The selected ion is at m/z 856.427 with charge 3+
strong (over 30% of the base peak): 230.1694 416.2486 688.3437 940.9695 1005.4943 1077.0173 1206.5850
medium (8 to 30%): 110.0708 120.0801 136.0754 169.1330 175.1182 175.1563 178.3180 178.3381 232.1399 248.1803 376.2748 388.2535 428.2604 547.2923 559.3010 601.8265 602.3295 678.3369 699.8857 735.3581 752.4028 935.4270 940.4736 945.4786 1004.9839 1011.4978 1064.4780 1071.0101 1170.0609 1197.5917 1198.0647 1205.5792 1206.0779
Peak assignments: 175.12 is y1, 232.14 is y2, 428.26 is y4, 559.30 is y5, 688.34 is y6, 752.40 is y11^2, 945.48 is y15^2, 416.25 is b1, 547.29 is b2, 678.34 is b3, 735.36 is b4, 935.43 is b6, 1064.48 is b7, 940.47 is b12^2, 1004.98 is b13^2, 388.25 is a1, 602.33 is K[+229.1629]ED internal, 230.17 is intact tag, 940.97 is b12^2 13C, 1005.49 is b13^2 13C
Proposed peptides:
* [+229.1629]-WMMGAEELTK[+229.1629]EDEMPVGR 0.99
Modified residues: a TMT 6/10/11-plex tag on the N-terminus and a TMT 6/10/11-plex tag on K10
Formula: C105[13C]8H181N25[15N]2O34S3
Monoisotopic mass: 2566.2635 Da
Intensity explained: 56%
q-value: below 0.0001
From protein: Receptor-type tyrosine-protein phosphatase F (PTPRF, P10586)
Protein positions: 265-282
Taxon: Homo sapiens
Stretches of unproven order: A5-E6, L8-D12, P15-V16

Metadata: Sample source (organism): Homo sapiens. Experimental condition: material: cultured cells. enzyme=trypsin. Instrument used: Orbitrap Fusion Lumos. Fragmentation used: HCD.